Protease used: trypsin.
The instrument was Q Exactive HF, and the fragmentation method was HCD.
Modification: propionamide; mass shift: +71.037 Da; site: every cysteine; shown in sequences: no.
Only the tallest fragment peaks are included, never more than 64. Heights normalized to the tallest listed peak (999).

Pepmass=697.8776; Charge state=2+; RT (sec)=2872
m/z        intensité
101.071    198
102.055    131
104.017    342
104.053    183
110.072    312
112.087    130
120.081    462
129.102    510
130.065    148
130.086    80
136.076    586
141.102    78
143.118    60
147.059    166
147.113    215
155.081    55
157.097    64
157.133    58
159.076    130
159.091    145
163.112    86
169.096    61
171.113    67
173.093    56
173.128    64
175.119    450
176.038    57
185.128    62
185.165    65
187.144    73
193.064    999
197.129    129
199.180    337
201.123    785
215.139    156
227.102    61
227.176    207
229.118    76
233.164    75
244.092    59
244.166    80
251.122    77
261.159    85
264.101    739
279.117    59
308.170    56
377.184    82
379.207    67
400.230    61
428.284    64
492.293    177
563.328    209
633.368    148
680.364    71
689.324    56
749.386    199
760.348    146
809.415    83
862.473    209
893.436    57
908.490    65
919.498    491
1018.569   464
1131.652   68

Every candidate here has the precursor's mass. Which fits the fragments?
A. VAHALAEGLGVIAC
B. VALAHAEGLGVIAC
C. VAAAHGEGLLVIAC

Answer: A (VAHALAEGLGVIAC). How many b and y ions does each candidate match? 13 for A, 11 for B and 7 for C.

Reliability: 99%
Fragment matches:
102.055: Imm-E
110.072: Imm-H
143.118: a2
171.113: b2
193.064: y1
264.101: y2
308.170: b3
377.184: y3
379.207: b4
492.293: b5
563.328: b6
749.386: b8
862.473: b9
919.498: b10
1018.569: b11
1131.652: b12